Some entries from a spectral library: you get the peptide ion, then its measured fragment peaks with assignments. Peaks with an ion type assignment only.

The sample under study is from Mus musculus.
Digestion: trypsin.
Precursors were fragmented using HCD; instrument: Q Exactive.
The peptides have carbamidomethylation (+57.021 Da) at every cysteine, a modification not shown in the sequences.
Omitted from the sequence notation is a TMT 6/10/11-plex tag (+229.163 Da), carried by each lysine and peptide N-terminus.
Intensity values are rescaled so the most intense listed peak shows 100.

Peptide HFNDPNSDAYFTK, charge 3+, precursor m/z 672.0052
110.070	13	Imm-H
120.080	33	Imm-F
136.074	51	Imm-Y
184.106	5	internal PN-28
212.103	22	internal PN
230.170	71	intact tag
274.103	4	internal SDA
299.134	5	internal PNS
314.673	9	b3^2
339.234	7	a1
363.673	12	b4-17^2
367.228	31	b1
372.186	46	b4^2
376.275	68	y1
414.161	18	internal DPNS
420.712	9	b5^2
469.221	5	b6-17^2
477.322	75	y2
477.734	11	b6^2
486.301	4	a2
512.246	4	b7-18^2
514.297	15	b2
569.758	13	b8-18^2
570.251	11	b8-17^2
578.763	24	b8^2
606.381	5	y3-18
624.391	67	y3
628.339	22	b3
725.354	5	b4-18
726.339	6	b4-17
743.366	100	b4
787.454	25	y4
858.490	9	y5
954.459	5	b6
1156.520	7	b8
1227.559	5	b9
Estimated probability: 0.99

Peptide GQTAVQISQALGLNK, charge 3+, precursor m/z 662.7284
101.071	35	Imm-Q
143.117	6	internal AV-28
171.112	5	internal AV
200.103	7	internal QA
201.123	7	internal IS
214.154	6	internal QI-28
216.097	22	internal SQ
228.134	19	internal VQ
230.170	80	intact tag
242.149	7	internal QI
287.134	14	internal SQA
376.275	54	y1
415.249	9	b2
473.291	8	y2-17
490.317	58	y2
498.286	5	b3-18
516.297	20	b3
587.333	100	b4
603.402	21	y3
643.398	5	y4-17
658.405	7	a5
660.422	79	y4
686.401	70	b5
773.506	25	y5
786.464	7	y13^2
814.460	92	b6
844.542	12	y6
927.543	14	b7
996.564	6	b8-18
1014.576	7	b8
Estimated probability: 0.99

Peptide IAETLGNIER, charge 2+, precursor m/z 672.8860
102.055	5	Imm-E
112.087	7	Imm-R-17
158.092	7	y1-17
175.119	56	y1
230.170	100	intact tag
287.135	6	y2-17
315.259	20	a1
343.254	24	b1
414.290	9	b2
514.260	5	y4-17
543.333	14	b3
588.309	6	y5
626.369	6	b4-18
644.379	17	b4
701.390	4	y6
757.463	7	b5
802.439	14	y7
814.485	15	b6
900.534	5	a7
928.527	21	b7
931.482	6	y8
1002.519	32	y9
Estimated probability: 0.99

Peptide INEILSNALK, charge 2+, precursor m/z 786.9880
202.081	1	internal SN
230.170	100	intact tag
244.092	6	internal NE
273.118	3	internal SNA
315.258	24	a1
343.253	25	b1
357.176	5	internal NEI
376.275	41	y1
386.202	3	internal LSNA
429.301	2	a2
457.296	14	b2
470.260	1	internal NEIL
489.358	16	y2
558.343	17	a3
560.395	13	y3
586.338	51	b3
657.409	2	y4-17
671.427	9	a4
674.438	10	y4
699.422	33	b4
761.469	24	y5
777.982	4	precursor-18^2
778.474	10	precursor-17^2
784.510	2	a5
812.505	19	b5
874.553	22	y6
881.526	2	b6-18
899.537	9	b6
985.584	3	a7
987.637	9	y7
995.568	4	b7-18
1013.580	14	b7
1056.626	2	a8
1084.617	15	b8
1116.680	4	y8
1197.701	7	b9
1213.696	2	y9-17
1230.723	13	y9
Estimated probability: 0.99

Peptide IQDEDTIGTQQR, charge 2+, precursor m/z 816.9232
101.071	11	Imm-Q
112.087	6	Imm-R-17
158.092	12	y1-17
175.119	39	y1
230.170	100	intact tag
286.150	13	y2-17
303.176	5	y2
315.259	30	a1
343.253	31	b1
471.312	11	b2
586.339	24	b3
589.306	7	y5
715.379	6	b4
803.435	33	y7
830.406	21	b5
913.444	5	b6-18
931.455	13	b6
932.457	14	b6 iso1
1047.504	11	y9
Estimated probability: 0.99